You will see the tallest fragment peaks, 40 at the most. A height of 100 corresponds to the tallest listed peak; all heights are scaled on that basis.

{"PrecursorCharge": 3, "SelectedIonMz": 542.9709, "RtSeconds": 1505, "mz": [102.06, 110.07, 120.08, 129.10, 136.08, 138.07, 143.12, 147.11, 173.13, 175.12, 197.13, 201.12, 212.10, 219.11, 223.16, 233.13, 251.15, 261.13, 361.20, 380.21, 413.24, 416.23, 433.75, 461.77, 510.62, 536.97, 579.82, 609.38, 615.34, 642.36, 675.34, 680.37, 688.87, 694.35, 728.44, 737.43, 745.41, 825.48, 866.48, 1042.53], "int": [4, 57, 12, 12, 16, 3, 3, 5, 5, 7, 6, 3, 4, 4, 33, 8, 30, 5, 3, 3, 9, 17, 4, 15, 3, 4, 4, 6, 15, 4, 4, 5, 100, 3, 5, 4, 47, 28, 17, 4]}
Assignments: y1 +R at 175.12, y6 at 675.34, y7^2 +R at 416.23, y10^2 +VID at 579.82, y11^2 +A at 615.34, y12^2 +F at 688.87, y13^2 +L at 745.41, b2 +HL at 251.15, y9-NH3 at 1042.53, y12-NH3^2 at 680.37, b3-H2O at 380.21, a2 at 223.16, parent-H2O^3 at 536.97, int(FA) at 219.11, immonium E at 102.06, immonium H at 110.07, immonium F at 120.08
Call: HLFAVIDREVANSR
Est. probability: 90%
PTMs: none | Chemical formula: C71H115N23O21 | Theoretical neutral mass: 1625.8638 Da | Precursor mass error: +16.6 ppm | Share of listed intensity explained: 67% | Cleavages seen: 7 of 13 | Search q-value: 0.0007 | From protein: Uncharacterized protein (C3Y92_06070, A0A4P6HLM1) | Measured neutral mass: 1625.891 Da

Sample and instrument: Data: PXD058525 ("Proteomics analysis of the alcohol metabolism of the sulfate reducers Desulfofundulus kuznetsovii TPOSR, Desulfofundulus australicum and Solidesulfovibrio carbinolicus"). Cleavage enzyme: trypsin. Acquisition details: instrument Orbitrap Exploris 480, fragmentation HCD.